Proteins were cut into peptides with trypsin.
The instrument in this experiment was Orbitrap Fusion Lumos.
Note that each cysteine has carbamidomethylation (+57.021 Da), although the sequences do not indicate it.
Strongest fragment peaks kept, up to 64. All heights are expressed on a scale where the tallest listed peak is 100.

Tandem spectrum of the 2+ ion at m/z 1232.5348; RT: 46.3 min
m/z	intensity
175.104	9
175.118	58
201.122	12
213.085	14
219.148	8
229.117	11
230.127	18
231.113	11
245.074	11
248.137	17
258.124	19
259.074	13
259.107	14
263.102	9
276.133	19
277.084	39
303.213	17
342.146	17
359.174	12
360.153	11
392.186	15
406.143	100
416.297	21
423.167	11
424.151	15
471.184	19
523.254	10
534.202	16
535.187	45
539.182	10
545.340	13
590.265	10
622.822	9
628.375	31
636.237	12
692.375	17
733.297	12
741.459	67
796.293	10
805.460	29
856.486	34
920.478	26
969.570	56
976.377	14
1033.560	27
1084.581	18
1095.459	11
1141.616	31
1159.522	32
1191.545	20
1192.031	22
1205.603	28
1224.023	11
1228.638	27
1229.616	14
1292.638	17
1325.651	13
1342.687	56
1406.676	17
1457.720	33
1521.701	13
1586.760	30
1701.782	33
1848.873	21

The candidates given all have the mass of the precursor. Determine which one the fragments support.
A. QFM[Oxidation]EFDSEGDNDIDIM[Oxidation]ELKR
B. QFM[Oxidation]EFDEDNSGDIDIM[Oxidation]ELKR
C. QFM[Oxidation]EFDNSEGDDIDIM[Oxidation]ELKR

Answer: B (QFM[Oxidation]EFDEDNSGDIDIM[Oxidation]ELKR).

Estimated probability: 0.99
Labelled peaks:
  406.14 b3-NH3
  741.46 y6-CH4SO
  175.12 y1
  1342.69 y12-CH4SO
  969.57 y8-CH4SO
  535.19 b4-NH3
  277.08 internal M[Oxidation]E
  856.49 y7-CH4SO
  1701.78 y15-CH4SO
  1457.72 y13-CH4SO
  1159.52 y19-H2O++
  1141.62 y10-CH4SO
  628.38 y5-CH4SO
  1586.76 y14-CH4SO
  805.46 y6
  1205.60 y10
  1033.56 y8
  920.48 y7
  416.30 y3
  276.13 b2
  258.12 b2-H2O
  248.14 a2
  1406.68 y12
  303.21 y2
  1292.64 y11
  692.38 y5
  534.20 b4-H2O
  424.15 internal FM[Oxidation]E
  259.11 b2-NH3
  545.34 y4
  259.07 internal M[Oxidation]E-H2O
  1521.70 y13
  201.12 internal DI-CO
  245.07 internal DE
  423.17 b3
  1224.02 precursor-NH3++
  229.12 internal DI
  539.18 internal M[Oxidation]EFD
  796.29 b6-H2O
  263.10 internal FD